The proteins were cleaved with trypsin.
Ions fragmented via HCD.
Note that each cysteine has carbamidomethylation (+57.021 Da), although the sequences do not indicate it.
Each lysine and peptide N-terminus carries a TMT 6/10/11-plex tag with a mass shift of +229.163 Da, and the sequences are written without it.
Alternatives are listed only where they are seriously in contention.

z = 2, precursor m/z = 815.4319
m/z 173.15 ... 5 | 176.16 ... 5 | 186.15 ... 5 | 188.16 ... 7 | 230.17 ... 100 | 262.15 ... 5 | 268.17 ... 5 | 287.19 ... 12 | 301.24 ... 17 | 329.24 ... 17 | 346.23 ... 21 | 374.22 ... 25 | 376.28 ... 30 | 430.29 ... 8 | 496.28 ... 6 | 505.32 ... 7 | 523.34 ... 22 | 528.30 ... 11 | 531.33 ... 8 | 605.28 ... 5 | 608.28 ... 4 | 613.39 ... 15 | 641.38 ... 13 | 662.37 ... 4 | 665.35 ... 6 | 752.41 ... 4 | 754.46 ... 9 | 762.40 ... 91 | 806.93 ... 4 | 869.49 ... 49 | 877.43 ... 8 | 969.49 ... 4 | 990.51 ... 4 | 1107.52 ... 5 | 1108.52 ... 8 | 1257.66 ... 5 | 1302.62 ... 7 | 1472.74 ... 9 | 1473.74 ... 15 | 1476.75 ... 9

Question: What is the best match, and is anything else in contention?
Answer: VTTMSENDFK
Estimated confidence: very high, 99%

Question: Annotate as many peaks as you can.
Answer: y1 at 376.28; y2 at 523.34; y4 at 752.41; b1 at 329.24; b2 at 430.29; b3 at 531.33; b4 at 662.37; b8 at 1107.52; a1 at 301.24; intact tag at 230.17
Likely also present: GSPGLLDPCEK (2+, m/z 815.94): b2 at 374.22; y2 at 505.32; b4 at 528.30; b5 at 641.38; y3 at 665.35; b6 at 754.46; y4 at 762.40; b7 at 869.49; y5 at 877.43; y6 at 990.51